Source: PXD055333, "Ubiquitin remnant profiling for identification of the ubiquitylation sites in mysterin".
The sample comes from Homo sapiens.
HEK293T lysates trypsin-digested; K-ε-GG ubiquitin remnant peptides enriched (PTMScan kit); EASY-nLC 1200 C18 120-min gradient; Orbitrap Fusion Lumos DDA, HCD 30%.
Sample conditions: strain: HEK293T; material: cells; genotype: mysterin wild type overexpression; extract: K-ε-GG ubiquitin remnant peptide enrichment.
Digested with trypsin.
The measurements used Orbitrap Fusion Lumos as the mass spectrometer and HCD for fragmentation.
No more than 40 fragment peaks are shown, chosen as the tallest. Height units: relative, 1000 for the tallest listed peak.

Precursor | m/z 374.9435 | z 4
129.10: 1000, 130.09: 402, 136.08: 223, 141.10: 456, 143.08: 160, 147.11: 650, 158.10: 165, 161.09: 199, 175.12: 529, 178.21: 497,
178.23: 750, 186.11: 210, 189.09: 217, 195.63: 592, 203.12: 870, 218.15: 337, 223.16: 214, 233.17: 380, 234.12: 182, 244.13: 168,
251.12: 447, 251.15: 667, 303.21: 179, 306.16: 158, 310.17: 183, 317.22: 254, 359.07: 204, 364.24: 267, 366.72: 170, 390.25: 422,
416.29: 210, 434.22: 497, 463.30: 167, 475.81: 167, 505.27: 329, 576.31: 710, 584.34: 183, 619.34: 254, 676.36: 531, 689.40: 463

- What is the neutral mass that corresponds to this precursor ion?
  1495.745 Da, i.e. (m/z − 1.00728) × 4.

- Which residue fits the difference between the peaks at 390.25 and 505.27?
  A difference of 115.02 is observed; it matches aspartate (D), residue mass 115.03.

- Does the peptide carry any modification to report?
  Yes, list a diglycine remnant of ubiquitin on K6.

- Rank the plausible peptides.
  1) FMADTK(gg)IADSKR 99%

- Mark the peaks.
  175.12: y1, 195.63: y3++, 251.12: a2, 303.21: y2, 390.25: y3, 505.27: y4, 576.31: y5, 689.40: y6

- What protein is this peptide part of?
  Flotillin-2 (FLOT2, Q14254), residues 206 to 217.

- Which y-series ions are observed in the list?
  y1, y2, y3, y4, y5 and y6.

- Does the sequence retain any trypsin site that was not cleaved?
  Total missed: 1 (after K11).